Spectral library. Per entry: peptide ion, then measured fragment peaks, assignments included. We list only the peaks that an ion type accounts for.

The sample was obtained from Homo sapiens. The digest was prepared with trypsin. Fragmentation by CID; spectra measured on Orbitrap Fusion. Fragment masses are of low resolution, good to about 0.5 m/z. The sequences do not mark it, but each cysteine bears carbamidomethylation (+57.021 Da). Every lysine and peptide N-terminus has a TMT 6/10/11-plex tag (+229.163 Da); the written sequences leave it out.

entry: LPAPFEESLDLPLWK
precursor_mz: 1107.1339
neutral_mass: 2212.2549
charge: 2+
productMz: [315.19,343.25,376.25,511.43,512.37,562.37,563.25,657.37,772.52,773.50,852.27,884.58,885.58,886.58,936.33,1000.67,1001.66,1013.52,1014.67,1096.60,1113.67,1182.69,1200.70,1201.87,1213.77,1214.85,1328.74,1441.80,1442.82,1458.91,1651.99,1702.98,1703.92,1871.05,1872.07]
int: [74,172,170,149,44,168,45,48,947,276,136,115,999,373,423,180,91,118,89,43,55,45,167,103,115,54,624,260,180,64,59,123,135,378,404]
label: ["a1","b1","y1","b3","b3 isotope","y2","y2 isotope","y3-H2O","y4","y4 isotope","y12^2","b6","y5","y5 isotope","y14^2","y6","y6 isotope","b7","b7 isotope","y7-NH3","y7","y8-H2O","y8","y8 isotope","b9","b9 isotope","b10","b11","b11 isotope","y10","b13","y12","y12 isotope","y14","y14 isotope"]
Match probability: 99%

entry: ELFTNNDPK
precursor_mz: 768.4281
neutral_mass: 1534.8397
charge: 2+
productMz: [359.19,376.27,472.31,473.31,474.20,619.43,720.35,834.49,917.40,948.52,1063.53,1064.53,1065.38,1177.68,1178.60]
int: [52,74,76,999,163,65,21,14,50,17,964,316,53,29,19]
label: ["b1","y1","b2","y2","y2 isotope","b3","b4","b5","y6","b6","b7","y7","y7 isotope","y8","y8 isotope"]
Match probability: 99%

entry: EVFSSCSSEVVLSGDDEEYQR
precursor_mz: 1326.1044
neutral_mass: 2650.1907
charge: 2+
productMz: [458.24,595.33,724.33,839.38,1011.50,1098.52,1099.44,1211.62,1212.60,1310.65,1341.53,1440.74,1553.81,1554.74,1640.76,1641.94,1695.71]
int: [203,320,805,269,328,704,208,999,213,371,360,753,380,358,252,275,232]
label: ["b2","y4","y5","y6","y8","y9","y9 isotope","y10","y10 isotope","y11","b10","b11","b12","b12 isotope","b13","b13 isotope","y15-NH3"]
Match probability: 99%

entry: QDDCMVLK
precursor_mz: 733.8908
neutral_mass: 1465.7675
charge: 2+
productMz: [330.26,358.23,376.30,473.25,474.19,489.35,490.29,560.25,588.27,589.32,719.50,725.16,748.34,862.47,863.44,879.52,880.55,976.56,978.50,979.40,994.49,995.51,1091.53,1109.60,1110.56]
int: [60,95,258,516,64,295,43,48,999,130,108,404,77,97,36,776,195,60,297,100,375,86,271,252,55]
label: ["a1","b1","y1","b2","b2 isotope","y2","y2 isotope","a3","b3","b3 isotope","y4","prec-H2O^2","b4","y5-NH3","y5-NH3 isotope","y5","y5 isotope","y6-H2O","b6","b6 isotope","y6","y6 isotope","b7","y7","y7 isotope"]
Match probability: 99%